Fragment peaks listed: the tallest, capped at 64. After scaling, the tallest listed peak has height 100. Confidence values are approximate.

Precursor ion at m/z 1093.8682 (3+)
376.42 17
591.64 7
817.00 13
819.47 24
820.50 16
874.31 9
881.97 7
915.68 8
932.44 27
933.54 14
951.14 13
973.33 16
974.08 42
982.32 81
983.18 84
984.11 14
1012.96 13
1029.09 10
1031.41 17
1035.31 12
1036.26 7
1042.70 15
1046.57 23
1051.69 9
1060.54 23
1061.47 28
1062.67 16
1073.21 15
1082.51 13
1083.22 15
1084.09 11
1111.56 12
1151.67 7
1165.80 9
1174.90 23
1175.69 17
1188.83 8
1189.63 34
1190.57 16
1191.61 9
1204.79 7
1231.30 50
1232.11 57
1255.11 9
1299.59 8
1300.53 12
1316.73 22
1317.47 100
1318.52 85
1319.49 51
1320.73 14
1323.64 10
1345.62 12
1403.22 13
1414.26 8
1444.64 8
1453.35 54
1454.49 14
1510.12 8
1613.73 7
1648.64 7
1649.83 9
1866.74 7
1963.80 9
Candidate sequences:
  [TMT6plex]-SEPETTGEEQPSFSEVQQQLC[Nethylmaleimide]NTK[TMT6plex]	99%
Precursor error: +5.3 ppm; Matched intensity: 46%; Cleavages seen: 10 of 23; Source protein: Golgb1 protein (Golgb1, B2RWW2); Location: 3103-3126; Species: Mus musculus; Observed mass: 3278.583 Da
Fragment assignments: [(376.42, "y1"), (591.64, "y3"), (819.47, "y4"), (932.44, "y5"), (1188.83, "y7"), (1316.73, "y8"), (982.32, "y14²⁺"), (874.31, "b6"), (1189.63, "b9"), (1317.47, "b10"), (1648.64, "b13"), (1963.80, "b16"), (1231.30, "b20²⁺"), (1613.73, "y11-H2O"), (1300.53, "b10-NH3"), (1165.80, "b19-H2O²⁺"), (1042.70, "y6-H2O or b8-H2O"), (1060.54, "y6 or b8"), (1174.90, "b19²⁺ or y17²⁺"), (820.50, "y4 13C"), (1190.57, "b9 13C"), (1318.52, "b10 13C"), (1649.83, "b13 13C")]

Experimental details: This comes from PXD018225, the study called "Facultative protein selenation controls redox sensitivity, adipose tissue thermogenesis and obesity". organism=Mus musculus. Cleaved with trypsin. Instrument and fragmentation method: LTQ Orbitrap Velos, CID. Fragment m/z values are accurate only to about 0.5.